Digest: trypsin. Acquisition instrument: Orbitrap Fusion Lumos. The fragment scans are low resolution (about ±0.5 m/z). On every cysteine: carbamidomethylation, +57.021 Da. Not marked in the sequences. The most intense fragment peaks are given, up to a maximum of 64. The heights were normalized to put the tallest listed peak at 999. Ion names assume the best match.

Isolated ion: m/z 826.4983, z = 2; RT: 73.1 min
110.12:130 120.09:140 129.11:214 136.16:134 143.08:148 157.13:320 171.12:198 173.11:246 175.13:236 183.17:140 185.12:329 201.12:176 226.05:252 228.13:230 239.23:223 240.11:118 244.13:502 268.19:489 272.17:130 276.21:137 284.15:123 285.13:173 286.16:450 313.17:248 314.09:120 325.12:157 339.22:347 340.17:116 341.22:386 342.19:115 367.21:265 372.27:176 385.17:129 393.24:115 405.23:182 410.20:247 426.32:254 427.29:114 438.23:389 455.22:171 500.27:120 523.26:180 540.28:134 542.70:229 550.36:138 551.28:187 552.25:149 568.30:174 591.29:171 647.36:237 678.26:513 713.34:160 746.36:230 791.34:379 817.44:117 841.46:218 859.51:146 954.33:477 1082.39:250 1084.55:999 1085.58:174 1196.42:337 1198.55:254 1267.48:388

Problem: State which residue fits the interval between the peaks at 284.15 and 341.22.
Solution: Between the peaks lies a gap of 57.07, matching glycine (G), for which the residue mass is 57.02.

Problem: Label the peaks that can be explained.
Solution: 244.13 is y(2)+ +PK, 372.27 is y(3)+ +K, 500.27 is y(4)+ +Q, 647.36 is y(5)+ +F, 746.36 is y(6)+ +V, 859.51 is y(7)+ +I, 1084.55 is y(9)+ +PQ, 542.70 is y(9)++, 1198.55 is y(10)+ +N, 171.12 is b(2)+ +LG, 284.15 is b(3)+ +I, 341.22 is b(4)+ +G, 568.30 is b(6)+ +LN, 129.11 is y(1)-H2O+, 226.05 is y(2)-H2O+, 550.36 is b(6)-H2O+, 551.28 is b(6)-NH3+, 143.08 is a(2)+, 313.17 is a(4)+, 426.32 is a(5)+, 540.28 is a(6)+, 817.44 is prec-H2O++, 120.09 is imm. F, 1085.58 is y(9)+ 13C

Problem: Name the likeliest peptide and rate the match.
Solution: LGIGLNPQIVFQKPK
Match confidence: almost certain

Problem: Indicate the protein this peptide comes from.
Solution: Uncharacterized protein (SPN3US_0041, G5DED4), residues 73 to 87.

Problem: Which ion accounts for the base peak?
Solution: m/z 1084.55 represents y(9)+, namely the last 9 residues (PQIVFQKPK), charge 1+.